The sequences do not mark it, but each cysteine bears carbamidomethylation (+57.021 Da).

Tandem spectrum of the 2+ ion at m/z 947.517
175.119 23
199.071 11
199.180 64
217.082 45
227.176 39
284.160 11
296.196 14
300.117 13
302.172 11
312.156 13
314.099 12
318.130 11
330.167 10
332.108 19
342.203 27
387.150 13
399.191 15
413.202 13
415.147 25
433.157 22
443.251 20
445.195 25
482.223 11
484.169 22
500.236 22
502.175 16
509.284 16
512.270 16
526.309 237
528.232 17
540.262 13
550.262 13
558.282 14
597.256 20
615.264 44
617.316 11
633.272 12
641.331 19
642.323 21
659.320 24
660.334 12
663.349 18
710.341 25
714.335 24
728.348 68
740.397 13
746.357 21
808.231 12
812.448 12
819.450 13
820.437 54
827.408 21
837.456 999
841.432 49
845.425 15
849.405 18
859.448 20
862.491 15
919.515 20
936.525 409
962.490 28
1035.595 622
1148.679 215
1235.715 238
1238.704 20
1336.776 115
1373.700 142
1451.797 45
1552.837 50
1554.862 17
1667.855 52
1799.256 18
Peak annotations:
y1: 175.119
y4: 526.309
y5: 641.331
y6: 740.397
y7: 837.456
y8: 936.525
y9: 1035.595
y10: 1148.679
y11: 1235.715
y12: 1336.776
y13: 1451.797
y14: 1552.837
y15: 1667.855
b2: 227.176
b3: 342.203
b4: 443.251
b5: 558.282
b6: 659.320
b7: 746.357
b8: 859.448
y4-NH3: 509.284
y7-H2O: 819.450
y7-NH3: 820.437
b5-H2O: 540.262
b7-H2O: 728.348
b8-H2O: 841.432
a2: 199.180
int. DT-H2O: 199.071
int. DT: 217.082
int. TSI-H2O: 284.160
int. VVP: 296.196
int. TDT-H2O: 300.117
int. TSI: 302.172
int. PVD: 312.156
int. DTD-H2O: 314.099
int. TDT: 318.130
int. LDT: 330.167
int. DTD: 332.108
int. PVDT: 413.202
int. DTDT: 433.157
int. LDTD: 445.195
int. PVDTH: 550.262
int. PVDTHI: 663.349
Candidate: LLDTDTSIVVPVDTHIR
Certainty: almost certain
PTMs: none
Bond coverage: 13 of 16
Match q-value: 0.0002
Taxon: Candida albicans

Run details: Sample organism: Candida albicans. Sample details: strain: T0; genotype: wild type; material: cells; medium: YPD; time: exponential phase (OD 1.0-1.5). Proteolysis: trypsin. The data come from Q Exactive.